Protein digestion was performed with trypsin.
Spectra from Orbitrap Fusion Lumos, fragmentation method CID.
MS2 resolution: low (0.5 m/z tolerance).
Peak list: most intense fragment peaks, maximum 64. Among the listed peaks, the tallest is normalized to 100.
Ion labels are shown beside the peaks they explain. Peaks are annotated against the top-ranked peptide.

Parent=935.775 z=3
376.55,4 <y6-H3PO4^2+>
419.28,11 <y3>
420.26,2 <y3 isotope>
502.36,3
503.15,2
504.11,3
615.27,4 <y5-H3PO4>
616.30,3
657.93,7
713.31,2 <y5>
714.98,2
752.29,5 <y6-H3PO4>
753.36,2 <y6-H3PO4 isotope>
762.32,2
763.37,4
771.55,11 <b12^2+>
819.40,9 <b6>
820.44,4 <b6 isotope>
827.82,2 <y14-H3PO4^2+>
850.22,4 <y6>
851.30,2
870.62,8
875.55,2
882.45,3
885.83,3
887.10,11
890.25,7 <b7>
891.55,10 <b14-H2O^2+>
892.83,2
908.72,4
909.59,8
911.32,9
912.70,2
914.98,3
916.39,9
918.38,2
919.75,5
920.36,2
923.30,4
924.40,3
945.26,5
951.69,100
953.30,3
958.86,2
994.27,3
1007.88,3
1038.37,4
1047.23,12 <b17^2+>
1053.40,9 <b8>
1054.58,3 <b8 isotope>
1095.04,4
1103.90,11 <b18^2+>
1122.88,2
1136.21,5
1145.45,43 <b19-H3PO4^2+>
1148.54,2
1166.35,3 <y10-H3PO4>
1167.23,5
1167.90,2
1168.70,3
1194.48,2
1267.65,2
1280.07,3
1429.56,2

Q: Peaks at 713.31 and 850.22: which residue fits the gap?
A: The difference is 136.91, which corresponds to histidine (H), residue mass 137.06.

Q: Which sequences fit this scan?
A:
1) [TMT6plex]-SVSSNDAYNFNLEEGVHLT[Phospho]PFR (0.99)

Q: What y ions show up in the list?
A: y3, y5 and y6.

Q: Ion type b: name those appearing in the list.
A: b6, b7, b8, b12, b17 and b18.

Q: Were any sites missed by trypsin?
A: Zero missed sites.

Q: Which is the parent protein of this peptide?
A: Shugoshin 1 (SGO1, Q5FBB7), residues 328 to 349.